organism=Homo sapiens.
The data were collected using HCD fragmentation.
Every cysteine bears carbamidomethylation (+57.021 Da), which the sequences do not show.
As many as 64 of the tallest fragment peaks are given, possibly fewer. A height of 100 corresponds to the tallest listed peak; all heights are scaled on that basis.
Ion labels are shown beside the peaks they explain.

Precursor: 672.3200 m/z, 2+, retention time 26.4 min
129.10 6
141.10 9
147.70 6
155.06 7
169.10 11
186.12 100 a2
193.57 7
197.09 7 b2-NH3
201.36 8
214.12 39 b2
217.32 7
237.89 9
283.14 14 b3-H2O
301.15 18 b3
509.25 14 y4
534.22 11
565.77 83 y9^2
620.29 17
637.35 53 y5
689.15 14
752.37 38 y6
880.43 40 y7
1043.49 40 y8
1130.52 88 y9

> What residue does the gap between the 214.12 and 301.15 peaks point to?
The separation is 87.03, consistent with serine (S) at residue mass 87.03.

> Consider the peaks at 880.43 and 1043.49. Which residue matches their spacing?
The residue mass of tyrosine (Y) is 163.06, which matches the gap of 163.06.

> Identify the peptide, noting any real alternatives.
NVSYQDKGNYR
Estimated probability: 90%

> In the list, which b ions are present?
b2 and b3.

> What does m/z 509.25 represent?
The ion at m/z 509.25 is y4, corresponding to the last 4 residues (GNYR), charge 1+.

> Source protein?
Neural cell adhesion molecule L1-like protein (CHL1, O00533), residues 299 to 309.